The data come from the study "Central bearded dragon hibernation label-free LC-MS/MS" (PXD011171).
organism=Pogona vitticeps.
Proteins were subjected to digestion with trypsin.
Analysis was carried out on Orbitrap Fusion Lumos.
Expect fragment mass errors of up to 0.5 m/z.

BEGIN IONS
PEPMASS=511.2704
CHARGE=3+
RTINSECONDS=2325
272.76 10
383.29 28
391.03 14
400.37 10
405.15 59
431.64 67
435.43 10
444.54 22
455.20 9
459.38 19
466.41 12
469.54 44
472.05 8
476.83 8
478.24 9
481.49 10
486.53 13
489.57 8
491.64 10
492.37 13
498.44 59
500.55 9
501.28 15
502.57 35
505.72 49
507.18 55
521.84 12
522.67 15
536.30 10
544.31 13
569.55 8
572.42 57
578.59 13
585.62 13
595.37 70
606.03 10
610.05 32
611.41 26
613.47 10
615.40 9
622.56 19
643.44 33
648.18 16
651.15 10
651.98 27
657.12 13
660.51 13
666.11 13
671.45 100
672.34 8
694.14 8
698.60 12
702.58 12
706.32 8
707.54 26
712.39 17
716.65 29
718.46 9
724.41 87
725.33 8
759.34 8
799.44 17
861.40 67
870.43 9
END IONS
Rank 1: SRTNIVHESYIGR
Certainty: almost certain
Runners-up: none close
Calculated mass: 1530.7903 Da | Error: -0.6 ppm | Bond coverage: 5 of 12 | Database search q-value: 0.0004 | Protein match: Myelin-associated glycoprotein isoform X1 (MAG, A0ABM5ERB8) | Residues: 77-89 | Precursor neutral mass: 1530.789 Da | Residues whose order the peaks leave open: S1-I5, S9-I11, G12-R13
Marked peaks: {"b(7)++": 405.15, "y(7)++": 431.64, "b(8)++": 469.54, "b(5)": 572.42, "y(5)": 595.37, "b(11)++": 651.15, "b(6)": 671.45, "b(6) iso1": 672.34, "y(6)-H2O": 706.32, "y(6)": 724.41, "y(6) iso1": 725.33, "y(7)": 861.40}